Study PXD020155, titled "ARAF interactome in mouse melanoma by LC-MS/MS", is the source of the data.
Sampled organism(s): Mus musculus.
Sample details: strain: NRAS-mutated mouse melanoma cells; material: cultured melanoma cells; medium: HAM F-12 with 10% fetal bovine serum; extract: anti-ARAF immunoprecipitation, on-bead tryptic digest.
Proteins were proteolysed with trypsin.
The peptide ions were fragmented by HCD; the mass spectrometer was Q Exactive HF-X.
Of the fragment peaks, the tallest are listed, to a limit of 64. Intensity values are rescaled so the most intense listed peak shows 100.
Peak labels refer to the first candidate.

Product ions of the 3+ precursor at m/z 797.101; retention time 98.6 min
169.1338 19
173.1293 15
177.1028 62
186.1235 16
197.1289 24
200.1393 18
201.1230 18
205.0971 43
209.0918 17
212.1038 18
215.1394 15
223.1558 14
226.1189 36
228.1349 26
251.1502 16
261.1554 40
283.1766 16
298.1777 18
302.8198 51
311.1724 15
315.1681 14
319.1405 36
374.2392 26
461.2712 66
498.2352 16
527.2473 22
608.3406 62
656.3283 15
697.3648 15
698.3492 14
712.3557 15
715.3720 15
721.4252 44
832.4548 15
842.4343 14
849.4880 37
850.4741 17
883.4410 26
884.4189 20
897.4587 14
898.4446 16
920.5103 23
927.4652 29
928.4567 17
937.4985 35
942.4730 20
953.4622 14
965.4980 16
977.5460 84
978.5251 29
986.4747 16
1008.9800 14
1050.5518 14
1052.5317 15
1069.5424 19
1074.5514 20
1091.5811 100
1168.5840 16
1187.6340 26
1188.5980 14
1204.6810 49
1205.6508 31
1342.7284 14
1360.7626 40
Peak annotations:
261.1554: y2 +NK
374.2392: y3 +L
461.2712: y4 +S
608.3406: y5 +F
721.4252: y6 +L
849.4880: y7 +Q
920.5103: y8 +A
977.5460: y9 +G
1091.5811: y10 +N
1204.6810: y11 +L
1360.7626: y13 +GV
205.0971: b2 +GF
319.1405: b3 +N
715.3720: b7
832.4548: y7-NH3
1074.5514: y10-NH3
1187.6340: y11-NH3
1342.7284: y13-H2O
498.2352: b5-NH3
697.3648: b7-H2O
698.3492: b7-NH3
898.4446: b9-H2O
1069.5424: b11-NH3
1168.5840: b12-NH3
177.1028: a2
169.1338: internal PV-CO
173.1293: internal VT-CO
197.1289: internal PV
200.1393: internal LN-CO
201.1230: internal VT
212.1038: internal NP
228.1349: internal LN
298.1777: internal PVT
311.1724: internal NPV
315.1681: internal TVN
Assignment: GFNPVTVNSLGVLNGAQLFSLNK - 99%
Modifications: none | Chemical formula: C108H173N29O32 | Share of listed intensity explained: 65% | Cleavages seen: 14 of 22 | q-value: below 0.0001 | Protein: Epidermal growth factor receptor kinase substrate 8 (Eps8, Q08509) | Location: 737-759 | Neutral mass: 2388.281 Da | Stretches of unproven order: G1-F2, P4-V7, N8-L10, G11-V12, N22-K23